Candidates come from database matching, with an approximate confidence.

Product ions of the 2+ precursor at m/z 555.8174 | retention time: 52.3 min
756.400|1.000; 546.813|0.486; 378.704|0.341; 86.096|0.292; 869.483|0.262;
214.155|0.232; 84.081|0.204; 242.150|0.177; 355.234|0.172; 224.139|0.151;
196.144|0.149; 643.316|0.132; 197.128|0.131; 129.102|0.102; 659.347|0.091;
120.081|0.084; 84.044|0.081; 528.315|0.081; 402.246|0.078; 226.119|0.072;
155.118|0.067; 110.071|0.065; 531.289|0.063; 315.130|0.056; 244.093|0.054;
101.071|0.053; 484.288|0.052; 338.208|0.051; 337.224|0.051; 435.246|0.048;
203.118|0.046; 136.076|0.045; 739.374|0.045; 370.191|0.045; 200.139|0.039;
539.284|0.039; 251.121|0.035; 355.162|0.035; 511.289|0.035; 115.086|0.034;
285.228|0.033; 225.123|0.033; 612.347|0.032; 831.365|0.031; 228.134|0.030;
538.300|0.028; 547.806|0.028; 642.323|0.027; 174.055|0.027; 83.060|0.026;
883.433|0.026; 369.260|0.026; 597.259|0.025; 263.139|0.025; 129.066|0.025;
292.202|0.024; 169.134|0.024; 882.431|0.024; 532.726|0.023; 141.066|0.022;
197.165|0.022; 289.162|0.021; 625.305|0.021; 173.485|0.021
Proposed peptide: QLLPQENRL
P(correct): 99%
Mods: none
Precursor error: +0.8 ppm
Share of listed intensity explained: 67%
Cleavages seen: 5 of 8
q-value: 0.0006
From protein: High affinity 3',5'-cyclic-AMP phosphodiesterase 7A (PDE7A, Q13946)
Location: 473-481
Observed mass: 1109.620 Da
Residues whose order the peaks leave open: Q1-L2, N7-L9
Fragment assignments: 756.400 is y6, 546.813 is parent-H2O^2+, 378.704 is y6^2+, 86.096 is L/I immonium, 869.483 is y7, 214.155 is a2, 242.150 is b2, 355.234 is b3, 224.139 is b2-H2O, 659.347 is y5, 84.044 is E-H2O immonium, 402.246 is y3, 226.119 is internal PQ, 531.289 is y4, 244.093 is internal EN, 101.071 is a1, 338.208 is b3-NH3, 337.224 is b3-H2O, 435.246 is y7^2+, 739.374 is y6-NH3, 370.191 is y6-NH3^2+, 355.162 is internal PQE, 225.123 is b2-NH3, 642.323 is y5-NH3, 625.305 is internal PQENR

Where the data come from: The sample originates from Homo sapiens. Sample details: run type: fraction series; strain: SK-N-MC expressing HLA-A*02:01; material: cells; health: Ewing sarcoma; treatment: interferon gamma; dose: 100 IU/mL; time: 24 h; extract: HLA class I peptides (bb7.2 immunoprecipitation); fraction: 8. Sample preparation did not include digestion with a protease. Note that the data were acquired on Orbitrap Fusion with HCD fragmentation.